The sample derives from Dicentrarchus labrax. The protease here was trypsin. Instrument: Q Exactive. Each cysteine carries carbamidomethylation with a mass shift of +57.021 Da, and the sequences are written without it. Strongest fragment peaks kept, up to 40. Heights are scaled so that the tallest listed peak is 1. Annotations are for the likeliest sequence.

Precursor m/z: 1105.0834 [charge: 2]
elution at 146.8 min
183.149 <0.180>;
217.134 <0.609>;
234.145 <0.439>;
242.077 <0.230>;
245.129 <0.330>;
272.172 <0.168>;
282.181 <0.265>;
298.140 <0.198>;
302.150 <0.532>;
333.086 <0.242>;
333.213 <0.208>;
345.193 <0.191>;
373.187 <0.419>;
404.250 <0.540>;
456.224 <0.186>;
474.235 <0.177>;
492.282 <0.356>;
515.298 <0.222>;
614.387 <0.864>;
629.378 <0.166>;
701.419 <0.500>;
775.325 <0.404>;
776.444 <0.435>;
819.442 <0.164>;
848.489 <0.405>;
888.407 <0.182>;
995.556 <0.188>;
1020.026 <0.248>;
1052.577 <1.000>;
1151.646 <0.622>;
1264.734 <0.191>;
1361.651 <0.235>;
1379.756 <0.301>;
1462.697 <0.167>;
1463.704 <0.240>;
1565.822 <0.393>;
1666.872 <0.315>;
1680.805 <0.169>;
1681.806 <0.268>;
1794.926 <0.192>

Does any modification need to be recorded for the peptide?
No, none to report.

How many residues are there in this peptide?
It has 22 residues.

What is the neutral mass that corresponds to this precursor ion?
From (m/z − 1.00728) × 2 we get 2208.152 Da.

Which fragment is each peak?
- 217.134: int. PF-CO
- 234.145: y2+
- 245.129: int. PF
- 282.181: int. PIA
- 302.150: int. PFG
- 333.213: y3+
- 373.187: int. PFGA
- 404.250: y4+
- 474.235: int. PFGAT
- 614.387: y6+
- 701.419: y7+
- 848.489: y8+
- 995.556: y9+
- 1020.026: y20++
- 1052.577: y10+
- 1151.646: y11+
- 1264.734: y12+
- 1379.756: y13+
- 1565.822: y15+
- 1666.872: y16+
- 1794.926: y18+

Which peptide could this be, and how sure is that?
GLPFGATGEDIVGFFSPIAVSK
Confidence: very high

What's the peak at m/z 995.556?
The ion y9+ gives the peak at m/z 995.556; it corresponds to the last 9 residues (FFSPIAVSK), charge 1+.